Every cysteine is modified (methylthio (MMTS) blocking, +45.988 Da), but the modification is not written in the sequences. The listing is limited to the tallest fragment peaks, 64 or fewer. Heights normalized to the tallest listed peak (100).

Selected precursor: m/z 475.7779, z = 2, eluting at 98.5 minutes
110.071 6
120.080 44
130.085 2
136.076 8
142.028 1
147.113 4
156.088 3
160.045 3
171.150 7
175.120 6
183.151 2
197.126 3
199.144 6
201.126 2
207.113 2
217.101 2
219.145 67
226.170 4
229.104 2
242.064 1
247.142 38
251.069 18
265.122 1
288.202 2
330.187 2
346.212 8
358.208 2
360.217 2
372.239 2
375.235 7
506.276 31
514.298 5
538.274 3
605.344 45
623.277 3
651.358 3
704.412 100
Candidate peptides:
  FVVVMLSR (almost certain)
PTMs: none | Elemental formula: C44H75N11O10S | Calculated mass: 949.5419 Da | Intensity explained: 66% | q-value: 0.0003 | Neutral mass: 949.541 Da | Residues whose order the peaks leave open: F1-V2, L6-S7
Peak identities: Imm-F = 120.08 | internal VV-CO = 171.15 | y1 = 175.12 | internal VV = 199.14 | b2 = 247.14 | internal VVM = 330.19 | b3 = 346.21 | y3-NH3 = 358.21 | y3 = 375.24 | y4 = 506.28 | y5 = 605.34 | y6 = 704.41

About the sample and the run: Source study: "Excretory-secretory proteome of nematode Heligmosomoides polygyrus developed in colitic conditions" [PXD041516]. Sample organism: Heligmosomoides polygyrus bakeri. L4 larvae collected 6 days post infection, cultured in vitro by sex; excretory-secretory proteins trypsin digested; LC-MS/MS on LTQ Orbitrap Elite (HCD); Mascot search against NCBInr Nematoda. Conditions of this sample: material: excretory-secretory products; time: L4 stage (6 days post infection). Peptides were generated by digestion with trypsin. Source instrument: LTQ Orbitrap Elite.